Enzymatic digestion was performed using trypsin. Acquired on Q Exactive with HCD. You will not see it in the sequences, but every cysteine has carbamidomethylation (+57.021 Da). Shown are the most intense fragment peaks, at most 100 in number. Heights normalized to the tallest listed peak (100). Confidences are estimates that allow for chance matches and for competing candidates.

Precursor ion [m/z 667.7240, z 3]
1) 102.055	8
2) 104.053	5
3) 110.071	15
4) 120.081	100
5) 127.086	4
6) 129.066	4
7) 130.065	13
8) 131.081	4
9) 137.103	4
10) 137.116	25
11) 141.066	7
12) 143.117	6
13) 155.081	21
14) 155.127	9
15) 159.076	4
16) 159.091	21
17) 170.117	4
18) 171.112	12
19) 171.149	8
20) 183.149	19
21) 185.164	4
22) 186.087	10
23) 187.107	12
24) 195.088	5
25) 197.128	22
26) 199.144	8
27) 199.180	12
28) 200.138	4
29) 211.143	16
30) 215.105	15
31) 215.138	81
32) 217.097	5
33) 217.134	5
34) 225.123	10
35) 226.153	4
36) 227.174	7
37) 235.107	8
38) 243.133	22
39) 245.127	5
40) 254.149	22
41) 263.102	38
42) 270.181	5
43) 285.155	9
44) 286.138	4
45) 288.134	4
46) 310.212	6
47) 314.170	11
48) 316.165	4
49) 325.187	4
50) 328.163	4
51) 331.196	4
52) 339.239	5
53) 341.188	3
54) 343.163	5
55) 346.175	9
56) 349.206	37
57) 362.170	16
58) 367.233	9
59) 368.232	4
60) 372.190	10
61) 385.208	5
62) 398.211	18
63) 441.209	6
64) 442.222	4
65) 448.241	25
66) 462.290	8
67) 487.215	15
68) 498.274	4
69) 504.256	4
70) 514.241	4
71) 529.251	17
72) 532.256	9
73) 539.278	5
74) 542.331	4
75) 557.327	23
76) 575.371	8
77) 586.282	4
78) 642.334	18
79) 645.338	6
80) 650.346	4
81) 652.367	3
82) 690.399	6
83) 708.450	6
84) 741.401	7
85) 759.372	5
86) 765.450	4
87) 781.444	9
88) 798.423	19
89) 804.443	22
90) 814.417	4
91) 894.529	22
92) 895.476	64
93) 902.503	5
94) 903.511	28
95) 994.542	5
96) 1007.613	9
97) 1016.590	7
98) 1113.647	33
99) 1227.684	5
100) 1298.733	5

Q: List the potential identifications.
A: LLK[+8.0142]PFTWIVPGVLMGGEK[+8.0142]
Assignment confidence: confident
Lower-ranked matches: none

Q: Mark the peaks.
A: 102.055 Imm-E, 104.053 Imm-M, 120.081 Imm-F, 137.116 y1-H2O, 155.127 y1, 159.091 Imm-W, 199.180 a2, 227.174 b2, 254.149 internal VPG, 270.181 internal GVL, 310.212 internal IVP, 328.163 internal PFT-H2O, 341.188 y3, 346.175 internal PFT, 367.233 internal IVPG, 398.211 y4, 448.241 y9++, 498.274 internal PGVLM, 529.251 y5, 532.256 internal PFTW, 642.334 y6, 645.338 internal PFTWI, 708.450 b6, 741.401 y7, 798.423 y8, 894.529 b7, 895.476 y9, 994.542 y10, 1007.613 b8

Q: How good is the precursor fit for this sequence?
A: Calculated m/z 667.7241 implies an error of -0.1 ppm.

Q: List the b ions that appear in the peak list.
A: b2, b6, b7 and b8.